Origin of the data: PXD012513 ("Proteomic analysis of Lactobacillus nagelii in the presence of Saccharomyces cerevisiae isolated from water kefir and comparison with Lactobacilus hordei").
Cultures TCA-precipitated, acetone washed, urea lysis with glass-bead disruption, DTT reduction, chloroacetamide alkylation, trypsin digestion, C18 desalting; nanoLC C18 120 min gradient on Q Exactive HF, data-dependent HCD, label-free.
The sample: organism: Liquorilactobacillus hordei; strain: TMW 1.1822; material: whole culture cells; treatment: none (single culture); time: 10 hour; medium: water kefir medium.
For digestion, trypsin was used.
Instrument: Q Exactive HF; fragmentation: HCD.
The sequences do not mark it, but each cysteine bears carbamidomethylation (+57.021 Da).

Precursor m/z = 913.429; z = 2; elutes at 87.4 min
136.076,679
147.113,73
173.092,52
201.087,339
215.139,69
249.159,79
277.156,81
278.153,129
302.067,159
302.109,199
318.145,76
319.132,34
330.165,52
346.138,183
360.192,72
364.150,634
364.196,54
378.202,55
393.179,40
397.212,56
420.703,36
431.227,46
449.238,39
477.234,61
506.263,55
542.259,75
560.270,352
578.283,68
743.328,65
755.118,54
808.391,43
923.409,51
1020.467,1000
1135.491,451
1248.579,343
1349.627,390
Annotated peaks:
ion	m/z
y1	147.11
y2	278.15
y3	393.18
y4	506.26
y7	808.39
y8	923.41
y9	1020.47
y10	1135.49
y11	1248.58
y12	1349.63
b2	201.09
b3	364.15
b4	477.23
b5	578.28
b3-H2O	346.14
b5-H2O	560.27
a2	173.09
a4	449.24
internal LT	215.14
internal YL-CO	249.16
internal YL	277.16
internal TLD	330.17
internal YLT-H2O	360.19
internal YLT	378.20
Imm-Y	136.08
Interpretation: EAYLTLDPDNTSLDMK
How sure: 0.99
Could also be: none in contention
Theoretical neutral mass: 1824.8451 Da; Share of listed intensity explained: 86%; Cleavages seen: 12 of 15; Source protein: Aminopeptidase (BSQ49_00620, A0A3S6QR89); Organism: Liquorilactobacillus hordei; Residues the ladder does not order: E1-A2, N10-S12